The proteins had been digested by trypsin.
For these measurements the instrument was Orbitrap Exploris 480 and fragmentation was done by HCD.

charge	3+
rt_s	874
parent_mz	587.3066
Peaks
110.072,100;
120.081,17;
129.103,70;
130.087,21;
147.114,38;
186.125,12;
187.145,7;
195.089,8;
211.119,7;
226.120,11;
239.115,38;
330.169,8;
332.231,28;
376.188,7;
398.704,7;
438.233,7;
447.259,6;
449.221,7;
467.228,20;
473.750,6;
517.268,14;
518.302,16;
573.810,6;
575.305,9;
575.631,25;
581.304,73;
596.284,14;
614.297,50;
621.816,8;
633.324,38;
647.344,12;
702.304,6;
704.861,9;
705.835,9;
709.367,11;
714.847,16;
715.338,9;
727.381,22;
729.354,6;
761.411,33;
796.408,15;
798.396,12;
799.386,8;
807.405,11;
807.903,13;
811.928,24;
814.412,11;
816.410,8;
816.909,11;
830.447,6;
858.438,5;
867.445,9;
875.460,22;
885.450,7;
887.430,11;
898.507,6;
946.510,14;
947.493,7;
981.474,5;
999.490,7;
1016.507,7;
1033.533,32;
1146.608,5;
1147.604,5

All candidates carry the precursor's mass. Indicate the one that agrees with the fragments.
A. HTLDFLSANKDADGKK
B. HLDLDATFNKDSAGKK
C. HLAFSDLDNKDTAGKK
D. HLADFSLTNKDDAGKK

Choice A, HTLDFLSANKDADGKK.

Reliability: 0.99
Annotation:
147.114 y1 +K
332.231 y3 +GK
447.259 y4 +D
518.302 y5 +A
633.324 y6 +D
761.411 y7 +K
875.460 y8 +N
438.233 y8^2+
946.510 y9 +A
473.750 y9^2+
1033.533 y10 +S
517.268 y10^2+
1146.608 y11 +L
573.810 y11^2+
647.344 y12^2+ +F
704.861 y13^2+ +D
811.928 y15^2+ +TL
239.115 b2 +HT
467.228 b4 +LD
614.297 b5 +F
727.381 b6 +L
814.412 b7 +S
885.450 b8 +A
999.490 b9 +N
621.816 b11^2+ +KD
714.847 b13^2+ +AD
807.405 b15^2+ +GK
129.103 y1-H2O
130.087 y1-NH3
858.438 y8-NH3
1016.507 y10-NH3
449.221 b4-H2O
596.284 b5-H2O
709.367 b6-H2O
796.408 b7-H2O
398.704 b7-H2O^2+
867.445 b8-H2O
981.474 b9-H2O
705.835 b13-H2O^2+
798.396 b15-H2O^2+
211.119 a2
581.304 precursor-H2O^3+
186.125 int. GK
330.169 int. TLD
376.188 int. LDF
110.072 imm. H
120.081 imm. F
807.903 b15^2+ isotope
1147.604 y11 isotope